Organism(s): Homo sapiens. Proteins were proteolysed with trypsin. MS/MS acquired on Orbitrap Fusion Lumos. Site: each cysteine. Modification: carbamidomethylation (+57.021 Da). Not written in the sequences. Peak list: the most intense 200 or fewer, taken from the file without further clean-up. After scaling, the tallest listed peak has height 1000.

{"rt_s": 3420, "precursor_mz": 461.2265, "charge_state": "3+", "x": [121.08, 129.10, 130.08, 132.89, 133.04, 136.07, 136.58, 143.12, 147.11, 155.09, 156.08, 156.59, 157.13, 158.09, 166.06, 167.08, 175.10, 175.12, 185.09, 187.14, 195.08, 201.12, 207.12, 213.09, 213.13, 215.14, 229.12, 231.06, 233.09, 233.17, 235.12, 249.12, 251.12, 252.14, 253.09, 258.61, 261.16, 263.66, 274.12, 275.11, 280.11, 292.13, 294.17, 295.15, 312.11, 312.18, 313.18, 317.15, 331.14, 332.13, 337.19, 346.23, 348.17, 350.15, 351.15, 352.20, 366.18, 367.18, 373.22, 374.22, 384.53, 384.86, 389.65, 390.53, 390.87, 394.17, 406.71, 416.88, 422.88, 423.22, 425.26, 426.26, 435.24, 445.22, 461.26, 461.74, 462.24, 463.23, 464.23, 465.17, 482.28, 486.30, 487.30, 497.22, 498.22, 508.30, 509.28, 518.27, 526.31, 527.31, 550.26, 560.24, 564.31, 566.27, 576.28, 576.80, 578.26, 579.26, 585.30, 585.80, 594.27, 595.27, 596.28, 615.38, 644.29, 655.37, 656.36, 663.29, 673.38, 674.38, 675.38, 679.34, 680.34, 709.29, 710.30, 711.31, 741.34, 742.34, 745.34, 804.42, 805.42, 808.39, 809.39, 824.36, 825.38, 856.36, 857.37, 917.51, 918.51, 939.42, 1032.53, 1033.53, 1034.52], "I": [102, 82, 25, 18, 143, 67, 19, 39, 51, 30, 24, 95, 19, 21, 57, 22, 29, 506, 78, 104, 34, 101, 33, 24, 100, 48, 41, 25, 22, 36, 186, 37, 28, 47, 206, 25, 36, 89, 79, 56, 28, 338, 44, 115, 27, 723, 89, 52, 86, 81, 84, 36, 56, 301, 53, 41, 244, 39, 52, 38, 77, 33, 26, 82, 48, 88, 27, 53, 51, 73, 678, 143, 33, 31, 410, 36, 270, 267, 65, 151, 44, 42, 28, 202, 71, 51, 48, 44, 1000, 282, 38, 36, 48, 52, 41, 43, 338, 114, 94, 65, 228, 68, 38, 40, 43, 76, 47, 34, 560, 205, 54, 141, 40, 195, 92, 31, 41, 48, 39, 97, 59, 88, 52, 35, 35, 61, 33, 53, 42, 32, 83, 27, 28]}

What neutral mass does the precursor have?
First m/z − 1.00728, then × 3: 1380.658 Da.

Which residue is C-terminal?
R, that is, arginine.

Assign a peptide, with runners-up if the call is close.
DPHDLMFTIHR (confident, 99%)

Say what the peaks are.
526.31 y4+ | 312.18 y2+ | 425.26 y3+ | 673.38 y5+ | 175.12 y1+ | 578.26 b5+ | 350.15 b3+ | 527.31 y4+ M+1 | 463.23 int. PHDL | 366.18 int. HDL | 594.27 int. PHDLM | 253.09 int. HD | 674.38 y5+ M+1 | 497.22 int. HDLM | 709.29 b6+ | 235.12 int. PH | 465.17 b4+ | 426.26 y3+ M+1 | 295.15 y2-NH3+ | 579.26 b5+ M+1 | 187.14 int. TI-CO | 201.12 int. DL-CO | 213.13 y3++ | 804.42 y6+ | 156.59 y2++ | 585.30 y9++ | 710.30 b6+ M+1 | 263.66 y4++ | 313.18 y2+ M+1 | 337.19 y5++ | 1032.53 y8+ | 390.53 y9+++ | 332.13 b3-H2O+ | 185.09 a2+ | 655.37 y5-H2O+ | 423.22 y10+++ M+1 | 498.22 int. HDLM M+1 | 595.27 int. PHDLM M+1 | 464.23 int. PHDL M+1 | 585.80 y9++ M+1 | 856.36 b7+ | 805.42 y6+ M+1 | 675.38 y5+ M+2 | 917.51 y7+ | 351.15 b3+ M+1 | 508.30 y4-H2O+ | 422.88 y10+++ | 509.28 y4-NH3+ | 215.14 int. TI | 390.87 y9+++ M+1 | 294.17 y2-H2O+ | 918.51 y7+ M+1 | 352.20 int. TIH | 229.12 int. DL | 367.18 int. HDL M+1 | 550.26 a5+ | 249.12 int. FT | 560.24 b5-H2O+ | 195.08 b2-H2O+ | 857.37 b7+ M+1 | 207.12 int. PH-CO | 213.09 b2+ | 233.09 b4++ | 158.09 y1-NH3+